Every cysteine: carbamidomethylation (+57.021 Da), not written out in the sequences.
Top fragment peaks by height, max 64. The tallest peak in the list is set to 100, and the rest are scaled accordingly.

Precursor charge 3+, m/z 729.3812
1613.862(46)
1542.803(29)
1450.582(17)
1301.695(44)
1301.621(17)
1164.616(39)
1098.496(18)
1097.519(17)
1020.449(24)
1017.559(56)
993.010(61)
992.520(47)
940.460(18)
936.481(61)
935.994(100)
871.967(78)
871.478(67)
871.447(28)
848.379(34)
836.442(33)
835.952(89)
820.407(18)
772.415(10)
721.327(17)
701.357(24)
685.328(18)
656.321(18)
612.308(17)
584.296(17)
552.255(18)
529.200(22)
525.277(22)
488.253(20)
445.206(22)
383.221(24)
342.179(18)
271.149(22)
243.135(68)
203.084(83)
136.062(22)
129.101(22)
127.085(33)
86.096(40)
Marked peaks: 1017.56 y9, 1164.62 y10, 1301.70 y11, 1542.80 y14, 1613.86 y15, 835.95 y16 2+, 871.48 y17 2+, 935.99 y18 2+, 992.52 y19 2+, 203.08 b2, 445.21 b4, 129.10 y1-H2O, 243.14 int. IE, 529.20 int. HFED, 86.10 imm. L/I
Plausible peptides:
- AMIEAGAAAVHFEDQLASVKK, probability 90%
Molecular formula: C96H156N26O30S
Calculated monoisotopic mass: 2185.1201 Da
Precursor mass error: +0.7 ppm
Cleavages seen: 9 of 20
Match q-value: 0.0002
Protein match: Isocitrate lyase (aceA, P0A9G6)
Position in protein: 174-194
Measured neutral mass: 2185.122 Da

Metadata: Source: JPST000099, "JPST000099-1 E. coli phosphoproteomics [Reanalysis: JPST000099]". In terms of species, the sample is from Escherichia coli. Recorded for this sample: extract: phosphopeptide enrichment. Enzyme used for proteolysis: trypsin. For these measurements the instrument was TripleTOF 5600.